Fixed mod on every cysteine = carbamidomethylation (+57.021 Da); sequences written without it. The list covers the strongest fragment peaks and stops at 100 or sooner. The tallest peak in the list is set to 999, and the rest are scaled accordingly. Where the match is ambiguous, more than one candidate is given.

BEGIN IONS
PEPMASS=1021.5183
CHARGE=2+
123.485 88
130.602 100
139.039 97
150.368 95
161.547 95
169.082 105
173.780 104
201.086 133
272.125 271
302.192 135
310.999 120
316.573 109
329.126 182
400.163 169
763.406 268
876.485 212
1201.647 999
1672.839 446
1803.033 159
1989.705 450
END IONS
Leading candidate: EAAVPACAAPLDLPMSSLTK
Est. probability: 90%
Not ruled out: nothing close
Modified residues: only the fixed ones
Molecular formula: C88H148N22O29S2
Monoisotopic mass: 2041.0224 Da
Explained intensity: 52%
From protein: ETS translocation variant 1-like isoform X1 (LOC113504724, A0A7E5WQB2)
Protein positions: 9-28
Organism: Trichoplusia ni
Neutral mass: 2041.022 Da
Order not shown by the fragments: E1-A2, V4-A9, P10-D12, P14-K20
Fragment annotation:
b2	201.086
b3	272.125
int. PAC	329.126
int. PACA	400.163
y7	763.406
y8	876.485
y11	1201.647

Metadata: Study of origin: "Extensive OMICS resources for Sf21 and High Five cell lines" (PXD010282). The study's record names Spodoptera frugiperda and Trichoplusia ni. Sample details: strain: High Five; material: cells; extract: tryptic peptides, high pH reversed-phase prefractionated; method: MaxQuant Andromeda peak list, HCD FTMS. Proteolysis was carried out with trypsin. Note that fragments of known charge are reported as if singly charged.